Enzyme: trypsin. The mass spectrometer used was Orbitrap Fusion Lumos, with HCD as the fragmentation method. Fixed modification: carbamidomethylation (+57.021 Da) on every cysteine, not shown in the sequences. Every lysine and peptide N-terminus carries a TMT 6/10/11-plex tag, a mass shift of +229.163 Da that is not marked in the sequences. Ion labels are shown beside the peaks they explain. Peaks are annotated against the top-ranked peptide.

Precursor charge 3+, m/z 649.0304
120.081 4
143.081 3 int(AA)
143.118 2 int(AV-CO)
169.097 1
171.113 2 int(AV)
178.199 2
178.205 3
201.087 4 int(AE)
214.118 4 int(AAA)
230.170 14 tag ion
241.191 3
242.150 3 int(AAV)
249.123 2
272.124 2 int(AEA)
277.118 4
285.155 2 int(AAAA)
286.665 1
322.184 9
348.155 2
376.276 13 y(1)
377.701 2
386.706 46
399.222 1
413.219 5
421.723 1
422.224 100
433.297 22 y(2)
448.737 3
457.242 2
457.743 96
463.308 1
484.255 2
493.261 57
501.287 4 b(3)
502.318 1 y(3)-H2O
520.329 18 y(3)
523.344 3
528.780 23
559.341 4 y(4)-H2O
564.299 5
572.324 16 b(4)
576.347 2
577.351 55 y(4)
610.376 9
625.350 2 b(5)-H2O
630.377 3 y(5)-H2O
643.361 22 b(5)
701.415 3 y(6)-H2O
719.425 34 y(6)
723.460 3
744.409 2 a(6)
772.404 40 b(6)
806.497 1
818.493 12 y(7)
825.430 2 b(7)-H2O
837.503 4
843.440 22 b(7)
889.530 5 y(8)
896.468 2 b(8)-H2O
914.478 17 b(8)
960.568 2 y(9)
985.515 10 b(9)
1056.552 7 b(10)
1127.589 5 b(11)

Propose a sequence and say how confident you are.
- AAEAAEAAAAAVAAGSGK, probability 0.99

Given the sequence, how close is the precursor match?
Expected m/z 649.0300; deviation +0.6 ppm.